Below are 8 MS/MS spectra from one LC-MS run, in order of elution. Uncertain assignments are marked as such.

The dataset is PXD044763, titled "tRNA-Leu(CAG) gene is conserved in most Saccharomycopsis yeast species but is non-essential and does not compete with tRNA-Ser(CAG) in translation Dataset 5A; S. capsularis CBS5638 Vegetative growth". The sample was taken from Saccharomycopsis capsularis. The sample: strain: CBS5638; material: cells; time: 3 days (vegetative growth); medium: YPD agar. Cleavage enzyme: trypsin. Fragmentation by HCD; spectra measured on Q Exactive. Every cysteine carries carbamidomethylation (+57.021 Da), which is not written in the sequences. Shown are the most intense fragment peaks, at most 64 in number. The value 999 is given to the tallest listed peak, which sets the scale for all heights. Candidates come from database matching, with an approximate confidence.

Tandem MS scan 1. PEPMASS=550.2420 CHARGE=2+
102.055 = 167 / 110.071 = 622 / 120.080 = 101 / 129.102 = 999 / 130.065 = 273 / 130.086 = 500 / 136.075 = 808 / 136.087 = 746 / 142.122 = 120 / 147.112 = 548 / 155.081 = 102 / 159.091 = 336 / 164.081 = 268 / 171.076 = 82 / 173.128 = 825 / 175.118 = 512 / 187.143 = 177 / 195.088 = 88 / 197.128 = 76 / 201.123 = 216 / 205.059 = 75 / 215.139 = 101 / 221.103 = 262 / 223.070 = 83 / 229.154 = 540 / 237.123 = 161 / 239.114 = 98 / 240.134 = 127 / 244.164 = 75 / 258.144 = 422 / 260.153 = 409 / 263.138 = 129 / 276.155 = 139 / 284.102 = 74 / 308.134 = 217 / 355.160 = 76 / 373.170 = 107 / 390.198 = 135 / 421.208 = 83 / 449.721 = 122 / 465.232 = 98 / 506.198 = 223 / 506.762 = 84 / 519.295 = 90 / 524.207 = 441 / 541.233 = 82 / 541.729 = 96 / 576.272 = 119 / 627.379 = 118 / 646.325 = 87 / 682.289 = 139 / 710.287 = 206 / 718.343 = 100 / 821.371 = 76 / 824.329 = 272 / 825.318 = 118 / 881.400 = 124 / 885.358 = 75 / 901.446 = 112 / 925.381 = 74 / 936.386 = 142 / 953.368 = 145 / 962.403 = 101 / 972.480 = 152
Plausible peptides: {"(+26.02)-HGSSEWNEK": "very likely, 85%"}
Fragment assignments: 102.055 = immonium E, 110.071 = immonium H, 129.102 = y1-18, 130.086 = y1-17, 136.087 = a1, 147.112 = y1, 159.091 = immonium W, 164.081 = b1, 221.103 = b2, 258.144 = y2-18, 276.155 = y2, 308.134 = b3, 373.170 = y3-17, 390.198 = y3, 506.198 = b5-18, 524.207 = b5, 541.233 = precursor-18^2, 541.729 = precursor-17^2, 576.272 = y4, 682.289 = a6, 710.287 = b6, 824.329 = b7, 925.381 = a8, 953.368 = b8

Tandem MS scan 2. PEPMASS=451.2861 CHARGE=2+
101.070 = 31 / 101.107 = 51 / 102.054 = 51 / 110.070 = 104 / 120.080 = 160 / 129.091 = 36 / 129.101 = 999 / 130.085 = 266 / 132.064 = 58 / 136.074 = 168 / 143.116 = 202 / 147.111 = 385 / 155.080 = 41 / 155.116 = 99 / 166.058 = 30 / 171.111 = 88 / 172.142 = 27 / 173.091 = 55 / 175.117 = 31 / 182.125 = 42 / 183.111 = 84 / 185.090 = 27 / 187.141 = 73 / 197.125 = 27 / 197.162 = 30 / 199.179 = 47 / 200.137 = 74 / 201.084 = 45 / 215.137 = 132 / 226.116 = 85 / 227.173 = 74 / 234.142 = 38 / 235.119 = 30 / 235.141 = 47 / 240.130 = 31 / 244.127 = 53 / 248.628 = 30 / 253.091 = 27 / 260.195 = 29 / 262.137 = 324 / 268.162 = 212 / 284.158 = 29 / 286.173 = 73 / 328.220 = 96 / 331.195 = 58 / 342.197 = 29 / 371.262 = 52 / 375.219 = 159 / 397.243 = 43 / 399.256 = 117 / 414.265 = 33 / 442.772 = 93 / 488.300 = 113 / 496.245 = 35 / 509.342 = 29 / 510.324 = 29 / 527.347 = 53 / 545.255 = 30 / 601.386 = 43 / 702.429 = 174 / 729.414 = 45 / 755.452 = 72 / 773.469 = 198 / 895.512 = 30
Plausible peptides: no confident match

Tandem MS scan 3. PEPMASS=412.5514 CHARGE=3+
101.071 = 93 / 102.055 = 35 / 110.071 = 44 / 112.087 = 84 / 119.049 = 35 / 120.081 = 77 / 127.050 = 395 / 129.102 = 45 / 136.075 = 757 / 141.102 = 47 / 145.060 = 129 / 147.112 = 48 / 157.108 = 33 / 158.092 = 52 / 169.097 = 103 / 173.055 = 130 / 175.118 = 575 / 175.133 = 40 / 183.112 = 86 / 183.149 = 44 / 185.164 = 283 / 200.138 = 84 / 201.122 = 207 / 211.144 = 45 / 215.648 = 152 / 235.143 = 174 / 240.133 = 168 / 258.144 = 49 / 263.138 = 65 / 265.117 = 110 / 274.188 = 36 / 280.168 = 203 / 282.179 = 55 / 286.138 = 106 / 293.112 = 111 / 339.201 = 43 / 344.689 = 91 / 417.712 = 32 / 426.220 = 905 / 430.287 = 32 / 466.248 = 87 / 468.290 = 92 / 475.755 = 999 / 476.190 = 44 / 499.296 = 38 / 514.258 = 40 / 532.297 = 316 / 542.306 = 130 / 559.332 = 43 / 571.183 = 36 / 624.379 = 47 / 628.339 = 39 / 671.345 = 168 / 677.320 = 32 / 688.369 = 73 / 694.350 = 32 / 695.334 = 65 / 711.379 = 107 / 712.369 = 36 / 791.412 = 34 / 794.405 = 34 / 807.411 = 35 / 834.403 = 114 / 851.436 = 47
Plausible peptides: {"GDIVFE(+14.02)ETRR": "long shot, 15%", "GDIVFEE(+14.02)TRR": "long shot, 15%", "GDIVFEETR(+14.02)R": "long shot, 10%"}
The doubt is over which residue is modified.
Fragment assignments (best match): 102.055 = immonium E, 112.087 = immonium R-17, 120.081 = immonium F, 145.060 = a2, 157.108 = y1-18, 158.092 = y1-17, 173.055 = b2, 175.118 = y1, 258.144 = a3, 286.138 = b3, 417.712 = y6-17^2, 426.220 = y6^2, 475.755 = y7^2, 532.297 = y8^2, 834.403 = y6-17, 851.436 = y6

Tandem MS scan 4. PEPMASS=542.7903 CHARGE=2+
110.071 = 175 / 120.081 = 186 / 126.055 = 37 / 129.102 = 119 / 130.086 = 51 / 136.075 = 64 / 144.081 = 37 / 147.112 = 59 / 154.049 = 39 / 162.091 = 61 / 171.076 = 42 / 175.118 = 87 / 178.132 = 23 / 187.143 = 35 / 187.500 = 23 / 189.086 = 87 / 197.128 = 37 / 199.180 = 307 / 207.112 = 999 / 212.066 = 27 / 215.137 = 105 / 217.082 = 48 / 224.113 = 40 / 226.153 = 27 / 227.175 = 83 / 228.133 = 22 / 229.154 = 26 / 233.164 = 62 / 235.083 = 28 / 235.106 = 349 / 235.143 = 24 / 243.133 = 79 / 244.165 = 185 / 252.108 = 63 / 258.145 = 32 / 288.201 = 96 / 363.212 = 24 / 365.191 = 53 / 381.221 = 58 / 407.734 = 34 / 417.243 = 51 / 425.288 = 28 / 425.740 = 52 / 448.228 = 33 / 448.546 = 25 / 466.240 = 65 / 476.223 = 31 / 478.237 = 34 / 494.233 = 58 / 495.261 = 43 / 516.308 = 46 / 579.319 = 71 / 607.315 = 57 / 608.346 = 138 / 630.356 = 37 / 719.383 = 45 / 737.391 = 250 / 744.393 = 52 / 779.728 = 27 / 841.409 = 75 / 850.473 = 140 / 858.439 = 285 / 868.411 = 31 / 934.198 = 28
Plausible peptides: {"SFIELNHPK": "near certain, 99%"}
Fragment assignments: 110.071 = immonium H, 120.081 = immonium F, 129.102 = y1-18, 130.086 = y1-17, 147.112 = y1, 207.112 = a2, 215.137 = internal IE-28, 224.113 = internal NH-28, 226.153 = y2-18, 228.133 = internal LN, 235.106 = b2, 243.133 = internal IE, 244.165 = y2, 252.108 = internal NH, 363.212 = y3-18, 365.191 = internal LNH, 381.221 = y3, 425.740 = y7^2, 478.237 = y4-17, 494.233 = internal ELNH, 495.261 = y4, 608.346 = y5, 719.383 = y6-18, 737.391 = y6, 841.409 = b7, 850.473 = y7

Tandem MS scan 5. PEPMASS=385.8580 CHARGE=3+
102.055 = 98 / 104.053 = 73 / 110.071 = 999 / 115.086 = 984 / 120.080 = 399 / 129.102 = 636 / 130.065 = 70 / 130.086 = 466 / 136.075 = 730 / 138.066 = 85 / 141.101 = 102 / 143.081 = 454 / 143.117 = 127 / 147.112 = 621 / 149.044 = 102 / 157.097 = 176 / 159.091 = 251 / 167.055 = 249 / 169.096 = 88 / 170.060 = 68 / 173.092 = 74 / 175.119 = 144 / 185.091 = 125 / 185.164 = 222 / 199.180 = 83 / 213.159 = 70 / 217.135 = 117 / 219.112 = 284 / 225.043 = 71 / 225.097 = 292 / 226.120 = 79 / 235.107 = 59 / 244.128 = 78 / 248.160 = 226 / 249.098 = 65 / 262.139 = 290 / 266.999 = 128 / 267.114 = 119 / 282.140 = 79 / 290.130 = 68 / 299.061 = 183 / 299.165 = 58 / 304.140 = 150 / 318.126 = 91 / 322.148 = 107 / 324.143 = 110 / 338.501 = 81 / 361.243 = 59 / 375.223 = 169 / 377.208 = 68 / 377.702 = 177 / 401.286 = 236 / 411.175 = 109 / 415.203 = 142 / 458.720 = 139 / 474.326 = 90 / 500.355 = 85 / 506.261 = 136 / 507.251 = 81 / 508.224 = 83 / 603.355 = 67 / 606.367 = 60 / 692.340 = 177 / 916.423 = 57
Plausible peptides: {"AAPSHWMLDK": "near certain, 99%"}
Fragment assignments: 104.053 = immonium M, 110.071 = immonium H, 115.086 = a2, 129.102 = y1-18, 130.086 = y1-17, 141.101 = internal AP-28, 143.081 = b2, 147.112 = y1, 157.097 = internal PS-28, 159.091 = immonium W, 169.096 = internal AP, 185.091 = internal PS, 225.097 = internal SH, 244.128 = y2-18, 262.139 = y2, 290.130 = internal WM-28, 304.140 = internal PSH-18, 318.126 = internal WM, 322.148 = internal PSH, 324.143 = internal HW, 338.501 = y8^3, 375.223 = y3, 411.175 = internal SHW, 415.203 = y6^2, 458.720 = y7^2, 506.261 = y4, 508.224 = internal PSHW, 692.340 = y5, 916.423 = y7

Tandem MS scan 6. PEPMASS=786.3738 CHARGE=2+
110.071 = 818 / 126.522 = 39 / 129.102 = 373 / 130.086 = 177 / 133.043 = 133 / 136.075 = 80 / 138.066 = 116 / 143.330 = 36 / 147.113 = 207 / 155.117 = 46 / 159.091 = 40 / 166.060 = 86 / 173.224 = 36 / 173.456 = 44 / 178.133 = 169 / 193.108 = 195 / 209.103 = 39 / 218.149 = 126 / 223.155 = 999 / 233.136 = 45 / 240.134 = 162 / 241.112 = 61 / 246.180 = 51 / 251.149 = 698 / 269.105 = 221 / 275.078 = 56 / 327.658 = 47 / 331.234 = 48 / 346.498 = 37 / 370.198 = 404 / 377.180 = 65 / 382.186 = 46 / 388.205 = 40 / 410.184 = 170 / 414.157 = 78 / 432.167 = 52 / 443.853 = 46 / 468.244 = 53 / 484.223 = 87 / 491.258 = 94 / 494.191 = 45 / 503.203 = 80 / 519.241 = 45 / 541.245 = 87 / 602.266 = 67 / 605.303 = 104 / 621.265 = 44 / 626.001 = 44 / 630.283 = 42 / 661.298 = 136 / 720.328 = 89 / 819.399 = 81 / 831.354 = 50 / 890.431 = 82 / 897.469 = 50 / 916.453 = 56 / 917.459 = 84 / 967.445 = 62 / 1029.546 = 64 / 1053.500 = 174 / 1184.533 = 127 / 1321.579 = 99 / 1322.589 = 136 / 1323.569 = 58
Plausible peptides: {"HIHMYAVDNCLAK": "near certain, 99%"}
Fragment assignments: 110.071 = immonium H, 129.102 = y1-18, 130.086 = y1-17, 133.043 = immonium C(cam), 136.075 = immonium Y, 147.113 = y1, 218.149 = y2, 223.155 = a2, 233.136 = b2-18, 241.112 = internal HM-28, 251.149 = b2, 269.105 = internal HM, 275.078 = internal NC, 331.234 = y3, 370.198 = b3-18, 377.180 = b6^2, 382.186 = internal IHM, 388.205 = b3, 432.167 = internal HMY, 484.223 = b8^2, 491.258 = y4, 503.203 = internal HMYA, 519.241 = b4, 541.245 = b9^2, 605.303 = y5, 621.265 = b10^2, 661.298 = y11^2, 720.328 = y6, 819.399 = y7, 890.431 = y8, 967.445 = b8, 1053.500 = y9, 1184.533 = y10, 1321.579 = y11, 1322.589 = y11 iso1

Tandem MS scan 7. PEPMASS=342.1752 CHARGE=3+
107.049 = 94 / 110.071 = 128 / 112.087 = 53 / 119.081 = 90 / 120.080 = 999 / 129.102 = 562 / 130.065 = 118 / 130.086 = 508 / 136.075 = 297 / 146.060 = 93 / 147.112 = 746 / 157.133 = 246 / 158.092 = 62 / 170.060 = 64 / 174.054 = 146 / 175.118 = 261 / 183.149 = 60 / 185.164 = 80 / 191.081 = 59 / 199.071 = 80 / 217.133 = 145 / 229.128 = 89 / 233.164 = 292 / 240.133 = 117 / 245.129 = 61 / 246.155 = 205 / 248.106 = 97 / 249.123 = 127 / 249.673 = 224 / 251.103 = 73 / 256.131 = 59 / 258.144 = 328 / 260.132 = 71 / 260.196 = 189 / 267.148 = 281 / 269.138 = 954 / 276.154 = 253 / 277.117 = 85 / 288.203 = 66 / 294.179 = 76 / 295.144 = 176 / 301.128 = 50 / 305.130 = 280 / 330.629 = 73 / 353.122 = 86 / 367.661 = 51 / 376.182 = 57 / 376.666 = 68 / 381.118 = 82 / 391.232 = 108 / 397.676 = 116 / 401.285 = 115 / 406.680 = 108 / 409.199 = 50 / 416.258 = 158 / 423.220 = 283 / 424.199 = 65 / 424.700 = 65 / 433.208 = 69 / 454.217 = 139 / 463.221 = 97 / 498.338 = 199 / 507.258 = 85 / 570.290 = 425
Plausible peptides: {"VLSVGDGIAR plus a calcium ion in place of two protons (+37.947 Da), site not determined": "toss-up, 40%"}
Fragment assignments: 112.087 = immonium R-17, 158.092 = y1-17, 175.118 = y1, 185.164 = a2, 229.128 = y2-17, 246.155 = y2, 397.676 = y8-18^2, 406.680 = y8^2, 416.258 = y4, 454.217 = y9-18^2, 463.221 = y9^2

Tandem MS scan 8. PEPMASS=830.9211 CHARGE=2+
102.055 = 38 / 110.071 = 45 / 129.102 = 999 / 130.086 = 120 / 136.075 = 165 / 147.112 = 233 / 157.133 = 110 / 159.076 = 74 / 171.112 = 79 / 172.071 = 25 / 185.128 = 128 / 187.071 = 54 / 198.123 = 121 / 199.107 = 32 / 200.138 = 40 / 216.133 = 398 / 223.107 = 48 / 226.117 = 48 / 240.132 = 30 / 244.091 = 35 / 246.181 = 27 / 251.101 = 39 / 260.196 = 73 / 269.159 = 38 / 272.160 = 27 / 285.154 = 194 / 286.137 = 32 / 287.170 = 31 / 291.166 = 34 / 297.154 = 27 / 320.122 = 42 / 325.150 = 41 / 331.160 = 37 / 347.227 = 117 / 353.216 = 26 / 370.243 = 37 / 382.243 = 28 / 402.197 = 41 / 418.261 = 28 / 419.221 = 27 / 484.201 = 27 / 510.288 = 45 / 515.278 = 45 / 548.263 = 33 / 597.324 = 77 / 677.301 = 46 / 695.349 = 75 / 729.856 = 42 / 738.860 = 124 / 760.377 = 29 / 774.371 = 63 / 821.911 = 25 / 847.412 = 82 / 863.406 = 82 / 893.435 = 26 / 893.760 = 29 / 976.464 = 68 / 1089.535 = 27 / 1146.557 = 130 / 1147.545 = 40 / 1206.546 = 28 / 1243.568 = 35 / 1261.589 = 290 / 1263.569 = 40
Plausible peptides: {"IASKN(+0.98)GLESYSYSLK": "near certain, 99%"}
Fragment assignments: 102.055 = immonium E, 129.102 = y1-18, 130.086 = y1-17, 136.075 = immonium Y, 147.112 = y1, 157.133 = a2, 159.076 = internal AS, 171.112 = internal GL, 185.128 = b2, 198.123 = internal SK-18, 216.133 = internal SK, 223.107 = internal SY-28, 251.101 = internal SY, 260.196 = y2, 269.159 = internal ASK-18, 272.160 = b3, 286.137 = internal N(+0.98)GL, 287.170 = internal ASK, 331.160 = internal SKN(+0.98), 347.227 = y3, 382.243 = b4-18, 402.197 = internal ASKN(+0.98), 510.288 = y4, 515.278 = b5, 597.324 = y5, 695.349 = y12^2, 729.856 = y13-18^2, 738.860 = y13^2, 760.377 = y6, 774.371 = y14^2, 821.911 = precursor-18^2, 847.412 = y7, 976.464 = y8, 1089.535 = y9, 1146.557 = y10, 1243.568 = y11-18, 1261.589 = y11